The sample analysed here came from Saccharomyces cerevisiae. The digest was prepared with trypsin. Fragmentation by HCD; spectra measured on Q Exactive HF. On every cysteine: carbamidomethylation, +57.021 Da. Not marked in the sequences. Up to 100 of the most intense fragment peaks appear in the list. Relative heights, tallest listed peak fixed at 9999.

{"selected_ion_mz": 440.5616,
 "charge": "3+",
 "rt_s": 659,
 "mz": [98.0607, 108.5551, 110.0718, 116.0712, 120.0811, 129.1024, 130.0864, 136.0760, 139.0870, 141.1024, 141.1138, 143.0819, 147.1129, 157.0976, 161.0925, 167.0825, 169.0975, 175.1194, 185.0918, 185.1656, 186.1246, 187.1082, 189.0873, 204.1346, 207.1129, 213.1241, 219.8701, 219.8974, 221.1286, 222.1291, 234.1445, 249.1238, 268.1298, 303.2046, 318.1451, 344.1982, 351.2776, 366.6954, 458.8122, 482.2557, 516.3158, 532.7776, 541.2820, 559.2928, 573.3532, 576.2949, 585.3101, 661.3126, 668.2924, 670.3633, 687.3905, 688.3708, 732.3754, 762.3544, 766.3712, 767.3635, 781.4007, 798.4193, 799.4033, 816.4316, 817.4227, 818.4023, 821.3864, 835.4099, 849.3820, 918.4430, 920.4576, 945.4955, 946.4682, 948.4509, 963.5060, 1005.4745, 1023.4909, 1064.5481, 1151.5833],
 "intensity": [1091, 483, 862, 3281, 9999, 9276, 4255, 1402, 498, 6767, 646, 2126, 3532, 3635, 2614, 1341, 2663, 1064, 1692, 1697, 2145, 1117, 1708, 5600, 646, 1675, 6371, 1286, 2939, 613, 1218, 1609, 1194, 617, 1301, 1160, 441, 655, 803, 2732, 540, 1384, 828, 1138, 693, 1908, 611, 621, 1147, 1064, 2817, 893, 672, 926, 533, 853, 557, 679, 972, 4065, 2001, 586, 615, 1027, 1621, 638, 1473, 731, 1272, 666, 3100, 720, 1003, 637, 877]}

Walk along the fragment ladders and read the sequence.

The precursor ion at m/z 440.5616 carries charge 3+, so its neutral mass is 1318.663 Da.

For the y series, read from the C-terminus and start from water plus a proton (19.018):
y1 147.1129: +128.0951 = K
y2 204.1346: +57.0217 = G
y3 303.2046: +99.0700 = V
y5 573.3532: +270.1486 = a gap consistent with N + R
y6 687.3905: +114.0373 = N
y7 816.4316: +129.0411 = E
y8 963.5060: +147.0744 = F
y9 1064.5481: +101.0421 = T
y10 1151.5833: +87.0352 = S
MH+ minus the last y ion: 168.09 = a gap consistent with A + P

These singly charged ions give only part of the sequence: <168.09>STFEN<270.1486>VGK.

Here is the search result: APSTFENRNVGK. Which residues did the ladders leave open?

The gap of 168.09 is AP, calculated 168.090.
The gap of 270.1486 is RN, calculated 270.144.
Peptide mass: 1318.663 Da (calculated).

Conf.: 0.99
Annotated peaks: 147.1129 y1 | 204.1346 y2 | 303.2046 y3 | 573.3532 y5 | 687.3905 y6 | 344.1982 y6++ | 816.4316 y7 | 963.5060 y8 | 482.2557 y8++ | 1064.5481 y9 | 532.7776 y9++ | 1151.5833 y10 | 576.2949 y10++ | 169.0975 b2 | 129.1024 y1-H2O | 130.0864 y1-NH3 | 186.1246 y2-H2O | 187.1082 y2-NH3 | 670.3633 y6-NH3 | 798.4193 y7-H2O | 799.4033 y7-NH3 | 945.4955 y8-H2O | 946.4682 y8-NH3 | 141.1024 a2 | 157.0976 VG internal | 161.0925 ST-CO internal | 167.0825 PS-H2O internal | 185.0918 PS internal | 189.0873 ST internal | 221.1286 TF-CO internal | 249.1238 TF internal | 120.0811 imm(F)